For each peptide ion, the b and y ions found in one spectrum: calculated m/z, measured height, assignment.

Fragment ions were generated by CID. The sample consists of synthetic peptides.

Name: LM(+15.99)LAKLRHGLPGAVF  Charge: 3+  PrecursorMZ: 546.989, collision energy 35
166.09 : 8 (y1);
261.13 : 1 (b2);
265.15 : 3 (y2);
336.19 : 1 (y3);
374.21 : 1 (b3);
393.21 : 1 (y4);
399.22 : 1 (y8++);
421.77 : 1 (b7++);
445.25 : 1 (b4);
477.27 : 1 (y9++);
490.27 : 5 (y5);
490.30 : 5 (b8++);
518.81 : 1 (b9++);
573.34 : 1 (b5);
575.35 : 6 (b10++);
623.88 : 1 (b11++);
633.38 : 1 (y12++);
652.39 : 2 (b12++);
660.37 : 1 (y7);
686.43 : 1 (b6);
687.91 : 35 (b13++);
689.92 : 3 (y13++);
737.44 : 100 (b14++);
763.44 : 1 (y14++);
797.43 : 1 (y8);
842.53 : 1 (b7);
953.53 : 1 (y9);
979.59 : 1 (b8);
1036.61 : 1 (b9);
1149.69 : 1 (b10)

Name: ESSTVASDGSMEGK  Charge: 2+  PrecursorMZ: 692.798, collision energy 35
204.13 : 2 (y2);
217.08 : 1 (b2);
304.11 : 1 (b3);
333.18 : 3 (y3);
362.15 : 1 (y7++);
405.16 : 1 (b4);
441.19 : 1 (y9++);
464.22 : 5 (y4);
490.72 : 1 (y10++);
504.23 : 12 (b5);
541.25 : 2 (y11++);
551.25 : 3 (y5);
575.27 : 7 (b6);
584.76 : 4 (y12++);
608.27 : 10 (y6);
628.28 : 2 (y13++);
662.30 : 4 (b7);
723.30 : 15 (y7);
777.33 : 4 (b8);
810.33 : 45 (y8);
834.35 : 1 (b9);
881.37 : 100 (y9);
921.38 : 2 (b10);
980.44 : 14 (y10);
1052.42 : 1 (b11);
1081.48 : 4 (y11);
1168.52 : 4 (y12);
1181.46 : 6 (b12);
1238.48 : 2 (b13);
1255.55 : 1 (y13)

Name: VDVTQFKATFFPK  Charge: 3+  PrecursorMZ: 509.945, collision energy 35
147.11 : 1 (y1);
196.12 : 1 (y3++);
215.10 : 11 (b2);
244.17 : 1 (y2);
314.17 : 2 (b3);
320.18 : 1 (y5++);
355.70 : 1 (y6++);
391.23 : 1 (y3);
415.22 : 4 (b4);
419.74 : 2 (y7++);
445.24 : 2 (b8++);
493.28 : 4 (y8++);
495.77 : 6 (b9++);
538.30 : 2 (y4);
543.28 : 1 (b5);
557.31 : 3 (y9++);
569.30 : 1 (b10++);
607.83 : 19 (y10++);
639.35 : 2 (y5);
642.83 : 1 (b11++);
657.37 : 100 (y11++);
690.35 : 1 (b6);
691.36 : 1 (b12++);
710.39 : 3 (y6);
714.88 : 59 (y12++);
818.44 : 1 (b7);
838.48 : 1 (y7);
889.48 : 1 (b8);
985.55 : 1 (y8);
1113.61 : 1 (y9);
1137.59 : 1 (b10)

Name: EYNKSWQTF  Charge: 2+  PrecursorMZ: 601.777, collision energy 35
267.13 : 96 (y2);
268.13 : 10 (b4++);
293.11 : 7 (b2);
395.19 : 41 (y3);
398.70 : 1 (y6++);
404.68 : 1 (b6++);
407.16 : 7 (b3);
455.72 : 5 (y7++);
468.71 : 7 (b7++);
519.24 : 100 (b8++);
535.25 : 14 (b4);
537.26 : 5 (y8++);
581.27 : 28 (y4);
622.28 : 9 (b5);
668.30 : 30 (y5);
796.40 : 16 (y6);
808.36 : 21 (b6);
910.44 : 26 (y7);
936.42 : 56 (b7);
1037.47 : 18 (b8);
1073.51 : 2 (y8)

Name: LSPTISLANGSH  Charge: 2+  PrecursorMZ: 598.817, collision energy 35
201.12 : 1 (b2);
243.11 : 1 (y2);
298.18 : 1 (b3);
300.13 : 1 (y3);
343.17 : 1 (y7++);
399.22 : 1 (b4);
414.17 : 3 (y4);
450.23 : 1 (y9++);
485.21 : 7 (y5);
498.76 : 100 (y10++);
512.31 : 5 (b5);
542.28 : 3 (y11++);
599.34 : 1 (b6);
685.33 : 13 (y7);
712.42 : 2 (b7);
783.46 : 2 (b8);
798.41 : 3 (y8);
897.50 : 1 (b9);
899.46 : 1 (y9);
954.53 : 1 (b10);
996.51 : 5 (y10);
1041.56 : 1 (b11);
1083.54 : 1 (y11)

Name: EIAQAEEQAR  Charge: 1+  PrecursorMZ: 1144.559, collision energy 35
374.21 : 25 (y3);
442.23 : 1 (b4);
503.26 : 62 (y4);
513.27 : 6 (b5);
632.30 : 5 (y5);
642.31 : 8 (b6);
703.34 : 13 (y6);
771.35 : 12 (b7);
831.40 : 10 (y7);
899.41 : 8 (b8);
902.43 : 13 (y8);
970.45 : 5 (b9);
1015.52 : 100 (y9)

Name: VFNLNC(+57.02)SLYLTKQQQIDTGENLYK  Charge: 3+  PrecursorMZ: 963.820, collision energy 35
310.18 : 2 (y2);
361.19 : 8 (b3);
362.19 : 1 (y6++);
423.26 : 4 (y3);
470.22 : 2 (y8++);
474.27 : 7 (b4);
537.30 : 6 (y4);
588.31 : 11 (b5);
666.35 : 8 (y5);
723.37 : 13 (y6);
727.38 : 10 (b12++);
748.34 : 7 (b6);
782.90 : 19 (y13++);
791.41 : 4 (b13++);
824.41 : 29 (y7);
833.43 : 42 (y14++);
835.38 : 8 (b7);
855.44 : 16 (b14++);
889.97 : 34 (y15++);
919.47 : 28 (b15++);
939.44 : 46 (y8);
948.46 : 17 (b8);
971.50 : 6 (y16++);
976.01 : 7 (b16++);
1033.52 : 10 (b17++);
1052.53 : 33 (y9);
1071.56 : 38 (y18++);
1084.05 : 6 (b18++);
1111.52 : 10 (b9);
1112.56 : 7 (b19++);
1151.57 : 49 (y19++);
1180.58 : 13 (y10);
1208.59 : 100 (y20++);
1224.61 : 7 (b10);
1265.14 : 34 (y21++);
1290.64 : 15 (b22++);
1308.64 : 10 (y11);
1322.16 : 80 (y22++);
1325.66 : 12 (b11);
1372.17 : 14 (b23++);
1395.69 : 5 (y23++);
1436.70 : 11 (y12);
1453.75 : 3 (b12);
1564.80 : 2 (y13);
1581.81 : 3 (b13);
1665.84 : 1 (y14);
1709.87 : 1 (b14);
1778.93 : 1 (y15);
1951.01 : 1 (b16)

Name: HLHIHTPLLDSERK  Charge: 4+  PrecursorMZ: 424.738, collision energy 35
126.08 : 1 (b2++);
130.07 : 3 (b3+++);
147.11 : 7 (y1);
152.11 : 8 (y2++);
167.77 : 1 (b4+++);
212.11 : 1 (y5+++);
213.46 : 1 (b5+++);
247.14 : 2 (b6+++);
249.80 : 1 (y6+++);
251.15 : 18 (b2);
260.15 : 100 (y4++);
279.49 : 1 (b7+++);
303.21 : 9 (y2);
317.66 : 9 (y5++);
319.68 : 16 (b5++);
319.85 : 16 (y8+++);
353.53 : 5 (y9+++);
354.88 : 1 (b9+++);
370.20 : 20 (b6++);
374.20 : 5 (y6++);
388.21 : 8 (b3);
393.22 : 20 (b10+++);
399.22 : 17 (y10+++);
418.73 : 17 (b7++);
422.23 : 1 (b11+++);
430.75 : 3 (y7++);
432.26 : 5 (y3);
436.91 : 5 (y11+++);
465.25 : 4 (b12+++);
475.27 : 49 (b8++);
479.27 : 43 (y8++);
482.60 : 7 (y12+++);
501.29 : 10 (b4);
517.28 : 15 (b13+++);
519.29 : 18 (y4);
520.29 : 18 (y13+++);
529.80 : 30 (y9++);
531.81 : 11 (b9++);
589.33 : 53 (b10++);
598.33 : 10 (y10++);
632.84 : 1 (b11++);
634.32 : 21 (y5);
638.35 : 3 (b5);
697.36 : 6 (b12++);
723.40 : 1 (y12++);
739.40 : 3 (b6);
747.40 : 3 (y6);
775.42 : 1 (b13++);
860.48 : 1 (y7);
949.54 : 1 (b8);
957.54 : 1 (y8);
1058.58 : 1 (y9)

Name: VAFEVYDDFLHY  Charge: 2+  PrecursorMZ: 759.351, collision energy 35
318.18 : 7 (b3);
319.14 : 10 (y2);
405.18 : 1 (y6++);
432.22 : 6 (y3);
447.22 : 30 (b4);
486.71 : 1 (y7++);
546.29 : 32 (b5);
579.29 : 11 (y4);
668.81 : 33 (b11++);
674.30 : 34 (y10++);
694.32 : 14 (y5);
709.36 : 18 (b6);
809.35 : 30 (y6);
824.38 : 7 (b7);
939.41 : 6 (b8);
972.41 : 100 (y7);
1071.48 : 35 (y8);
1086.48 : 4 (b9);
1199.56 : 5 (b10);
1200.52 : 19 (y9);
1336.62 : 2 (b11);
1347.59 : 11 (y10);
1418.63 : 1 (y11)

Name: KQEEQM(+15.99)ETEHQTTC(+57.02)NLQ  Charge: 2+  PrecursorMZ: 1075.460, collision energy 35
374.20 : 2 (y3);
386.20 : 1 (b3);
515.25 : 3 (b4);
534.23 : 2 (y4);
565.75 : 1 (y9++);
616.27 : 1 (y10++);
635.28 : 4 (y5);
643.30 : 2 (b5);
643.77 : 2 (b10++);
736.33 : 4 (y6);
754.31 : 1 (y12++);
758.32 : 1 (b12++);
790.34 : 2 (b6);
808.85 : 1 (b13++);
864.39 : 7 (y7);
882.86 : 1 (y14++);
888.86 : 4 (b14++);
919.38 : 8 (b7);
945.88 : 22 (b15++);
947.38 : 3 (y15++);
1001.45 : 21 (y8);
1002.43 : 100 (b16++);
1011.41 : 11 (y16++);
1020.43 : 7 (b8);
1130.49 : 5 (y9);
1149.47 : 11 (b9);
1231.54 : 9 (y10);
1286.53 : 15 (b10);
1360.58 : 4 (y11);
1414.59 : 13 (b11);
1507.62 : 1 (y12);
1515.64 : 4 (b12);
1616.69 : 4 (b13);
1635.67 : 2 (y13);
1764.72 : 3 (y14);
1776.72 : 1 (b14);
1890.76 : 1 (b15);
1893.76 : 2 (y15)

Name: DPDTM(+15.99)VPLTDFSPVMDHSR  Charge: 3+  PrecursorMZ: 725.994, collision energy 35
213.09 : 2 (b2);
262.15 : 3 (y2);
323.14 : 2 (y5++);
328.11 : 13 (b3);
372.68 : 4 (y6++);
399.21 : 11 (y3);
421.20 : 21 (y7++);
429.16 : 22 (b4);
464.72 : 8 (y8++);
514.24 : 13 (y4);
538.25 : 12 (y9++);
576.20 : 13 (b5);
595.77 : 20 (y10++);
645.28 : 20 (y5);
646.29 : 13 (y11++);
675.27 : 48 (b6);
702.83 : 14 (y12++);
744.35 : 5 (y6);
751.36 : 100 (y13++);
772.32 : 4 (b7);
800.89 : 40 (y14++);
841.40 : 35 (y7);
874.41 : 78 (y15++);
885.40 : 8 (b8);
924.93 : 55 (y16++);
928.43 : 17 (y8);
957.92 : 4 (b17++);
982.45 : 37 (y17++);
986.45 : 9 (b9);
1001.43 : 5 (b18++);
1030.97 : 1 (y18++);
1075.50 : 4 (y9);
1101.48 : 7 (b10);
1190.53 : 4 (y10);
1248.55 : 2 (b11);
1291.57 : 1 (y11);
1335.58 : 6 (b12);
1432.63 : 1 (b13);
1501.71 : 2 (y13);
1531.70 : 1 (b14);
1600.78 : 1 (y14);
1777.77 : 1 (b16)